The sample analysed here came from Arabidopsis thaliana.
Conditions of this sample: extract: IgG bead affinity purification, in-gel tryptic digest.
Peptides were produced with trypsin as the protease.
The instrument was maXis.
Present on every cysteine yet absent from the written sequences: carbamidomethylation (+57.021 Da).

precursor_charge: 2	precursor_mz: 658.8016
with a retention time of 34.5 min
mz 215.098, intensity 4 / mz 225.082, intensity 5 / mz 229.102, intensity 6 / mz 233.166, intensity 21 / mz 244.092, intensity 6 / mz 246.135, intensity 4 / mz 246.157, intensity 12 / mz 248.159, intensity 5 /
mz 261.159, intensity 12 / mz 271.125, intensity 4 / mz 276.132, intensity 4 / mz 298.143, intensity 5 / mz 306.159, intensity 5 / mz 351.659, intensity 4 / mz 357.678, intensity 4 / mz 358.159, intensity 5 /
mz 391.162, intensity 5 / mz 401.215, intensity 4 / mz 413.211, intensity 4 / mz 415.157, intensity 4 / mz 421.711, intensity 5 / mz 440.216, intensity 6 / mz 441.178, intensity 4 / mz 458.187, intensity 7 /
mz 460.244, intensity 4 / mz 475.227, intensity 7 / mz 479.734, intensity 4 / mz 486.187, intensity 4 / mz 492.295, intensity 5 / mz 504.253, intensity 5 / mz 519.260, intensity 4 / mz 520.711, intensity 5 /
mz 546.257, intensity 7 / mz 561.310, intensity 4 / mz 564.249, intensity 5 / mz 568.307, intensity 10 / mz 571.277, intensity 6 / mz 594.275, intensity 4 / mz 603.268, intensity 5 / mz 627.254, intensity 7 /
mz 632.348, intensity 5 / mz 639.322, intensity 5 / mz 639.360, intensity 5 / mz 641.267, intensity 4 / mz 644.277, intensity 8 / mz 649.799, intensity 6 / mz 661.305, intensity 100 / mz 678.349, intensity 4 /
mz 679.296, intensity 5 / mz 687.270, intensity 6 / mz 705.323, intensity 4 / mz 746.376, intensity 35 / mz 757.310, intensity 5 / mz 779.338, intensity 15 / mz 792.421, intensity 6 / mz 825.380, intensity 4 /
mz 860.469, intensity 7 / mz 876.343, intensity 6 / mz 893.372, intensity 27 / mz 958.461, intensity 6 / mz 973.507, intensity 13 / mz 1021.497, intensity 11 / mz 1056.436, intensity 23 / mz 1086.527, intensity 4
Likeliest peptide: LFYNTNEEMR (very strong, 99%)
Modified residues: none | Chemical formula: C57H85N15O19S | Mass error: +1.5 ppm | Cleavages seen: 6 of 9 | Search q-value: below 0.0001 | Precursor neutral mass: 1315.589 Da
Matched peaks: 233.166 (a2) | 261.159 (b2) | 306.159 (y2) | 564.249 (y4) | 639.322 (b5) | 649.799 (precursor-H2O^2) | 779.338 (y6) | 876.343 (y7-NH3) | 893.372 (y7) | 1056.436 (y8)